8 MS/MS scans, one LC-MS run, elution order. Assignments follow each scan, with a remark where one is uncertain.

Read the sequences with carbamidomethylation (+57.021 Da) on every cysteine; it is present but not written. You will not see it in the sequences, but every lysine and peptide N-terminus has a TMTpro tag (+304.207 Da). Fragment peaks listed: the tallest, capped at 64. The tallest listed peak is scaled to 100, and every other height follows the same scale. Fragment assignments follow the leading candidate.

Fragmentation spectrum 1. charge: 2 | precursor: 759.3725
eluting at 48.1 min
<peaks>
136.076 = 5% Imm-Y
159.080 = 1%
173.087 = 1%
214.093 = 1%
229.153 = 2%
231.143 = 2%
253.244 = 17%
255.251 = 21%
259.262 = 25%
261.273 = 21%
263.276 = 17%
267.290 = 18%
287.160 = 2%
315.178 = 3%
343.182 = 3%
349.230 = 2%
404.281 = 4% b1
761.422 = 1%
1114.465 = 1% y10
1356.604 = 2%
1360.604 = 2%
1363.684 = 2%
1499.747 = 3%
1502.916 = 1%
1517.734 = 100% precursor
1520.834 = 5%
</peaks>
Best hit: VYSCGEATNGR, about even
Observed mass: 1516.730 Da

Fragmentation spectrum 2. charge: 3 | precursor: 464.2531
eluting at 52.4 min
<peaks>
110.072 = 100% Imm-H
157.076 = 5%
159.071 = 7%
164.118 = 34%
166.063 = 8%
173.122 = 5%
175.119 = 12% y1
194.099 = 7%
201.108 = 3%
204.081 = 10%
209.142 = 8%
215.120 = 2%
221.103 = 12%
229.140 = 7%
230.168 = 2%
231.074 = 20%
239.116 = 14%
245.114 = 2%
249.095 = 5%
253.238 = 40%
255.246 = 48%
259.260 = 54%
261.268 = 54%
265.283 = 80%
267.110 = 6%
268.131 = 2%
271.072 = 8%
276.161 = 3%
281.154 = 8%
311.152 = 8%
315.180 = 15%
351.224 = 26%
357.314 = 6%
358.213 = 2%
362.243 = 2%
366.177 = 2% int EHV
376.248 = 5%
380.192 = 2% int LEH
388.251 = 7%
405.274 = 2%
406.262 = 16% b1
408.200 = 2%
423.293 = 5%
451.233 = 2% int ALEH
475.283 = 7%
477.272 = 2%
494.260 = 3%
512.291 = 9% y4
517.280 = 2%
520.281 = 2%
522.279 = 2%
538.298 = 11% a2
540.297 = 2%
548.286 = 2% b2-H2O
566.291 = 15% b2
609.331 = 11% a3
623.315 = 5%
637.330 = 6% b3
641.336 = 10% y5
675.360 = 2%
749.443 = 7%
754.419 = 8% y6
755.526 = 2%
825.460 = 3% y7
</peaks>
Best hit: TCALEHVTR, almost certain
Elemental formula: C52[13C]7H100N16[15N]2O18S
Theoretical neutral mass: 1389.7359 Da
Precursor mass error: +1.1 ppm
Explained intensity: 27%
Bonds covered: 6 of 8
Observed mass: 1389.737 Da

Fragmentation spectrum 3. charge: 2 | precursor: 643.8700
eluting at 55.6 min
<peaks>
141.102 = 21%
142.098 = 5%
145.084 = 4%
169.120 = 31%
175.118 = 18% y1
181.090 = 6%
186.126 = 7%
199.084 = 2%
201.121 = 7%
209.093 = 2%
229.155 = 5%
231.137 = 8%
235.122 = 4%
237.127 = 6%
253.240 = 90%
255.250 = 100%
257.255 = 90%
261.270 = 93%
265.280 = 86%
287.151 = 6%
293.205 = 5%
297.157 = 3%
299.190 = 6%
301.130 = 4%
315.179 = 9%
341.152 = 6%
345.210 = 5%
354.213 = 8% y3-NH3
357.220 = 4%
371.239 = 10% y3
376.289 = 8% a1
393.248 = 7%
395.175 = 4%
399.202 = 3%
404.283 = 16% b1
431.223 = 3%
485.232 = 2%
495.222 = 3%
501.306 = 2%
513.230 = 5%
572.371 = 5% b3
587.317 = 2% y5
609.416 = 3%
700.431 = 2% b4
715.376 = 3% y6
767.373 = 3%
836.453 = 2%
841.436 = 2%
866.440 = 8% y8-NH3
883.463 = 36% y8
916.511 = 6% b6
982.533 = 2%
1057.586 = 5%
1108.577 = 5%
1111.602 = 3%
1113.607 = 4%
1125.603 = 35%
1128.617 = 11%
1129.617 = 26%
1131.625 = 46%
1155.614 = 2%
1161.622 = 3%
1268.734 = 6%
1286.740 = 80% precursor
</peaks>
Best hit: VPAQSEPVR, highly likely
Elemental formula: C50[13C]7H96N14[15N]2O17
Theoretical neutral mass: 1285.7315 Da
Precursor mass error: -4.7 ppm
Explained intensity: 20%
Bonds covered: 5 of 8
Observed mass: 1285.725 Da

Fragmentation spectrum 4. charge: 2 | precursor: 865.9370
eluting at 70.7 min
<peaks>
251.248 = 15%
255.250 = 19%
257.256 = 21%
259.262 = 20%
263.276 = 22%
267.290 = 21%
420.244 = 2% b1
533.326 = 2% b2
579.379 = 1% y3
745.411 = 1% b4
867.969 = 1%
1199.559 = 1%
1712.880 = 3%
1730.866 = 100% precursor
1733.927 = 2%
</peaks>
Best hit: DIPDCSCGAK, highly likely
Elemental formula: C59[13C]14H121N15[15N]4O24S2
Theoretical neutral mass: 1729.8624 Da
Precursor mass error: -1.7 ppm
Explained intensity: 46%
Bonds covered: 4 of 9
Observed mass: 1729.859 Da

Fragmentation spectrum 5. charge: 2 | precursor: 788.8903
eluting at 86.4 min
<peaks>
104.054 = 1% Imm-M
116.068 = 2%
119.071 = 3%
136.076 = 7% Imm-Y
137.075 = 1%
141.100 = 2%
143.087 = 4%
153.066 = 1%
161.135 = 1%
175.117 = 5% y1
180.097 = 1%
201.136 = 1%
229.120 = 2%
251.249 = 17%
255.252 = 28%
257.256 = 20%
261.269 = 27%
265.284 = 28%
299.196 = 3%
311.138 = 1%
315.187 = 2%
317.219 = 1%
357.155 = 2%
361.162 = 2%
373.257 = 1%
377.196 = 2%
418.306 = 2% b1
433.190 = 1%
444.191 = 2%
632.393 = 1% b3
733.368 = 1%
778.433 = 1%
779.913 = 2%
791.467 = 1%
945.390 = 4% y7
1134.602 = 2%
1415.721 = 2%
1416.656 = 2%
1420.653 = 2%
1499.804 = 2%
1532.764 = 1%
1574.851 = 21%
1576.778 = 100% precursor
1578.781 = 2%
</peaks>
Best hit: LVDTCYQSMR, highly likely
Elemental formula: C60[13C]7H110N16[15N]2O21S2
Theoretical neutral mass: 1575.7710 Da
Precursor mass error: -3.1 ppm
Explained intensity: 38%
Bonds covered: 3 of 9
Observed mass: 1575.766 Da

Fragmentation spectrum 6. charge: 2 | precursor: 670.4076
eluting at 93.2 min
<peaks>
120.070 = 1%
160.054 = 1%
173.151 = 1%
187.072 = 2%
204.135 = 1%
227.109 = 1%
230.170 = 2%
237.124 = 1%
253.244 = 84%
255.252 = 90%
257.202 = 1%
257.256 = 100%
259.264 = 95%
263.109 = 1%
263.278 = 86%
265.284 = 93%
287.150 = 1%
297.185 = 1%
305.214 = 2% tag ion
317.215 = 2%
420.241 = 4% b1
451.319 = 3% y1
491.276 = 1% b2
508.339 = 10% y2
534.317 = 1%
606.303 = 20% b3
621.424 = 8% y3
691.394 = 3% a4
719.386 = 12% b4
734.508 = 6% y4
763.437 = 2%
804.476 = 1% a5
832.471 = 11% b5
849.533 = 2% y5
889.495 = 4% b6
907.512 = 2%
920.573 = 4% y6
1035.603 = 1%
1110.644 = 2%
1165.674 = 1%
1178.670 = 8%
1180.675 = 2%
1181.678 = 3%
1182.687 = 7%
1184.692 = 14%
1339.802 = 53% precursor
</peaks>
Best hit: DADILGK, highly likely
Elemental formula: C47[13C]14H104N10[15N]4O18
Theoretical neutral mass: 1338.8004 Da
Precursor mass error: +0.2 ppm
Explained intensity: 19%
Bonds covered: 6 of 6
Observed mass: 1338.801 Da

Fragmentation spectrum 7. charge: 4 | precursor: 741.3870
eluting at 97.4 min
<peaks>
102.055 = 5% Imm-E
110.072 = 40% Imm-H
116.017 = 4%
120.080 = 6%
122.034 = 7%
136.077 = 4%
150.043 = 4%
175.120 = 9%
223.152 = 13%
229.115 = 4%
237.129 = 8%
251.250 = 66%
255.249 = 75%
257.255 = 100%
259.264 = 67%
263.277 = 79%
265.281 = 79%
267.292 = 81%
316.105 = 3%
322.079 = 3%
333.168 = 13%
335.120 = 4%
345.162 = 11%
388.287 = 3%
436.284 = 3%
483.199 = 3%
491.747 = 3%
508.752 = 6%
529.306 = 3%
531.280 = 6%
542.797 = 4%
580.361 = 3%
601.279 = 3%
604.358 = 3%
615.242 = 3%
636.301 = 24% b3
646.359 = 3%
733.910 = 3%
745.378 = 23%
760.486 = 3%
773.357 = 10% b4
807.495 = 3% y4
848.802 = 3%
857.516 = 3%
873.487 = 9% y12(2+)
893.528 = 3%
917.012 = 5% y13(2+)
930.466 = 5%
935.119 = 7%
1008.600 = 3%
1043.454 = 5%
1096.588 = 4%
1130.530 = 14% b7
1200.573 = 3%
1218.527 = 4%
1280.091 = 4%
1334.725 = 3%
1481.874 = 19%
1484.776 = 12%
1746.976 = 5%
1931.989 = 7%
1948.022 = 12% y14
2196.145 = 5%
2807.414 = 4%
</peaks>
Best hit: NCGHLEDSPSLDQLREENLK, highly likely
Elemental formula: C112[13C]14H206N32[15N]4O43S
Theoretical neutral mass: 2961.5111 Da
Precursor mass error: +2.6 ppm
Explained intensity: 13%
Bonds covered: 6 of 19
Source protein: Arginine--tRNA ligase, cytoplasmic (RARS1, P37880)
Residues: 31-50
Observed mass: 2961.519 Da

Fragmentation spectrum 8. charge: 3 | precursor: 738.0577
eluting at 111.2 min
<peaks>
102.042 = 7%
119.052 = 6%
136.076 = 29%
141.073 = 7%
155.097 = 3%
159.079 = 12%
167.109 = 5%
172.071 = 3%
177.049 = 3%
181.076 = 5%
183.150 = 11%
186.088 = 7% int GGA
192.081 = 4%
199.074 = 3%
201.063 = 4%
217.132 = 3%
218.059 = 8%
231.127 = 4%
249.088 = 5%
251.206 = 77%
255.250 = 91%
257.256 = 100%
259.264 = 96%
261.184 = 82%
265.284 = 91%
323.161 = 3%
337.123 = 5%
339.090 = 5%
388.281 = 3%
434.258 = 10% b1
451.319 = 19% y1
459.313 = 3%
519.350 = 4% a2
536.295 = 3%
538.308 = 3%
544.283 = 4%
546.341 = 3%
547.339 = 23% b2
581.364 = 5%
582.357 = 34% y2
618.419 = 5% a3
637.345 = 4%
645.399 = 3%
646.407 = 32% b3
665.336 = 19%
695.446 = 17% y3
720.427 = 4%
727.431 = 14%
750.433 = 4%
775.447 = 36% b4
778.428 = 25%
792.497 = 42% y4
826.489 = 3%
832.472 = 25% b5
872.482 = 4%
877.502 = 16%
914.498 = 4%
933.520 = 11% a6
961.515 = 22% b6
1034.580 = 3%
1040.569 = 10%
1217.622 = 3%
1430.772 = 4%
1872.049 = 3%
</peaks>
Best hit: ELVEGECGGANPLMK, almost certain
Elemental formula: C82[13C]14H160N20[15N]4O30S2
Theoretical neutral mass: 2211.1525 Da
Precursor mass error: -0.5 ppm
Explained intensity: 26%
Bonds covered: 10 of 14
Source protein: Peroxisomal targeting signal 1 receptor (PEX5, Q920N5)
Residues: 5-19
Observed mass: 2211.151 Da

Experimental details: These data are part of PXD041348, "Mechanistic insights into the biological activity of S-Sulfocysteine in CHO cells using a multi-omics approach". Material from Cricetulus griseus was analysed. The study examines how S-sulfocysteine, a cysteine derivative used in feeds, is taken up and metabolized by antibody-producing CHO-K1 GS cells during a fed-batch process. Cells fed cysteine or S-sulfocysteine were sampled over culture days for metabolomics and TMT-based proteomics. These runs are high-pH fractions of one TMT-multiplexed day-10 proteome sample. The digesting enzyme was trypsin. Acquisition was done on timsTOF Pro.